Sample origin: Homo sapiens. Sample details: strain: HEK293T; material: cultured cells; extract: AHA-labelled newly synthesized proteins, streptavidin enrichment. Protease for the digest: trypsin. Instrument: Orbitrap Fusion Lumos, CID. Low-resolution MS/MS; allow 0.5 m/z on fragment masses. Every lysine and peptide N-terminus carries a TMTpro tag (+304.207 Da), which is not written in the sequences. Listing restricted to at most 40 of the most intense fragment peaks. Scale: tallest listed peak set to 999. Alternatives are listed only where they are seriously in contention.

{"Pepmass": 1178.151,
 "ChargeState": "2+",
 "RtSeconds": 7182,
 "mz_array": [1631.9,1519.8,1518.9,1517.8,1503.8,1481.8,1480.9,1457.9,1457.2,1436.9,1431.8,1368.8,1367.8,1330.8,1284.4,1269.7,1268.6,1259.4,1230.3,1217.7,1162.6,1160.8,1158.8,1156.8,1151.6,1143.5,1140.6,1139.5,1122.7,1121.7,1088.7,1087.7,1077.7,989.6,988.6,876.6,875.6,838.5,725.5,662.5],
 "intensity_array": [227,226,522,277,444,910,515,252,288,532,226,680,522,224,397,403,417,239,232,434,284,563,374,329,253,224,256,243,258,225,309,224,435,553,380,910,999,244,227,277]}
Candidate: GFSELSTLEVLPQVYNVR 0.90
Elemental formula: C101[13C]7H172N24[15N]2O32
Explained intensity: 30%
Bonds covered: 6 of 17
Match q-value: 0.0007
From protein: tRNA (adenine(58)-N(1))-methyltransferase catalytic subunit TRMT61A (TRMT61A, Q96FX7)
Organism: Homo sapiens
Neutral mass: 2354.287 Da
Annotation:
y7	875.6
y8	988.6
y9	1087.7
y13	1517.8
b4	725.5
b5	838.5
b8	1139.5
b9	1268.6
b10	1367.8
b11	1480.9
b8-18	1121.7
b9 13C	1269.7